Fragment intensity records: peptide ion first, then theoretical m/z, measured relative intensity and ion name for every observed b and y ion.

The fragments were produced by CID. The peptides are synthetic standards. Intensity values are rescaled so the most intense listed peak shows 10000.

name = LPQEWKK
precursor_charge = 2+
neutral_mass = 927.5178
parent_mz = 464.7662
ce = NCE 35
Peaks
147.1128 / 300 y1 | 211.1441 / 300 b2 | 359.6978 / 500 y5^2 | 391.7134 / 100 b6^2 | 408.2242 / 10000 y6^2 | 590.3297 / 500 y4 | 654.3246 / 400 b5 | 718.3882 / 1300 y5
782.4196 / 1000 b6 | 815.4410 / 1000 y6

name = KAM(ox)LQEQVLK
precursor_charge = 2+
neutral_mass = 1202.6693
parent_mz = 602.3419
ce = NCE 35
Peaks
200.1394 / 667 b2 | 260.1969 / 3999 y2 | 347.1747 / 667 b3 | 359.2653 / 2222 y3 | 423.2129 / 1555 b7^2 | 429.2582 / 222 y7^2 | 460.2588 / 1444 b4 | 472.7471 / 1333 b8^2
487.3239 / 4221 y4 | 502.7759 / 667 y8^2 | 529.2892 / 667 b9^2 | 538.2944 / 1444 y9^2 | 588.3174 / 1222 b5 | 616.3665 / 2556 y5 | 717.3600 / 2888 b6 | 744.4250 / 3445 y6
845.4186 / 3777 b7 | 857.5091 / 5444 y7 | 944.4870 / 10000 b8 | 1004.5445 / 3667 y8 | 1057.5710 / 7778 b9 | 1075.5817 / 9668 y9

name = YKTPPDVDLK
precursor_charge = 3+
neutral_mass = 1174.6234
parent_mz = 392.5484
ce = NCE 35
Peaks
147.1128 / 500 y1 | 197.1103 / 200 b3^2 | 237.6497 / 700 y4^2 | 245.6366 / 500 b4^2 | 260.1969 / 7998 y2 | 292.1656 / 2100 b2 | 294.1630 / 700 b5^2 | 343.6896 / 500 y6^2
351.6765 / 3301 b6^2 | 375.2238 / 2200 y3 | 401.2107 / 500 b7^2 | 442.7398 / 2700 y8^2 | 458.7242 / 10000 b8^2 | 474.2922 / 2200 y4 | 490.2660 / 1000 b4 | 506.7873 / 2000 y9^2
589.3192 / 3101 y5 | 686.3719 / 1100 y6 | 702.3457 / 700 b6

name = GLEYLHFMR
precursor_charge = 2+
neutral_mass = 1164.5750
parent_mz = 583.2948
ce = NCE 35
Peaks
171.1128 / 833 b2 | 175.1190 / 833 y1 | 295.6470 / 833 y4^2 | 300.1554 / 1666 b3 | 306.1594 / 1666 y2 | 357.1845 / 833 b6^2 | 433.7207 / 4167 y6^2 | 453.2278 / 6250 y3
463.2187 / 2084 b4 | 496.2390 / 833 b8^2 | 498.2420 / 6250 y7^2 | 554.7841 / 10000 y8^2 | 576.3028 / 2917 b5 | 590.2867 / 9585 y4 | 703.3708 / 7085 y5 | 713.3617 / 3750 b6
860.4301 / 1666 b7 | 866.4341 / 6665 y6 | 991.4706 / 1250 b8 | 995.4767 / 2500 y7

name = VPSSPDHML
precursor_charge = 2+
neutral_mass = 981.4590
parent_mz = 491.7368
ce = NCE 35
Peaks
197.1284 / 800 b2 | 263.1424 / 400 y2 | 284.1605 / 200 b3 | 306.6441 / 400 y5^2 | 360.6692 / 1000 b7^2 | 371.1925 / 300 b4 | 393.6762 / 100 y7^2 | 400.2013 / 300 y3
426.1895 / 3999 b8^2 | 442.2025 / 10000 y8^2 | 468.2453 / 400 b5 | 583.2722 / 100 b6 | 612.2810 / 1000 y5 | 699.3130 / 500 y6 | 720.3311 / 900 b7 | 786.3451 / 2200 y7
851.3716 / 200 b8 | 883.3978 / 500 y8

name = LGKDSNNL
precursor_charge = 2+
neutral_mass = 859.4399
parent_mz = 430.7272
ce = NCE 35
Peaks
132.1019 / 800 y1 | 171.1128 / 800 b2 | 246.1448 / 1100 y2 | 299.2078 / 1300 b3 | 308.1585 / 400 b6^2 | 360.1878 / 500 y3 | 365.1799 / 10000 b7^2 | 374.1852 / 1100 y7^2
414.2347 / 7598 b4 | 447.2198 / 400 y4 | 501.2667 / 700 b5 | 562.2467 / 800 y5 | 615.3097 / 2200 b6 | 690.3417 / 1899 y6 | 729.3526 / 3701 b7 | 747.3632 / 3601 y7

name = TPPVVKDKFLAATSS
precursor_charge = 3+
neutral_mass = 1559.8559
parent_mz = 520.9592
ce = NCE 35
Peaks
193.0819 / 615 y2 | 199.1077 / 769 b2 | 294.1296 / 154 y3 | 436.2038 / 154 y5 | 470.2427 / 461 y9^2 | 494.2973 / 1077 b5 | 506.7949 / 308 b9^2 | 563.3370 / 923 b10^2
598.8555 / 923 b11^2 | 633.3586 / 154 y12^2 | 634.3741 / 1230 b12^2 | 681.8850 / 10000 y13^2 | 684.8979 / 4768 b13^2 | 728.4139 / 8154 b14^2 | 730.4114 / 461 y14^2 | 737.4192 / 308 b7

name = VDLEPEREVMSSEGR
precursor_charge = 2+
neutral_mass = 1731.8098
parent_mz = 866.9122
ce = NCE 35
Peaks
525.7535 / 500 y9^2 | 535.2471 / 100 y5 | 638.8011 / 2300 y11^2 | 666.2875 / 200 y6 | 751.3456 / 400 b13^2 | 759.8645 / 10000 y13^2 | 765.3560 / 200 y7 | 817.3779 / 200 y14^2
839.4258 / 200 b7 | 894.3986 / 200 y8 | 968.4683 / 100 b8 | 1198.5773 / 200 b10 | 1501.6840 / 400 b13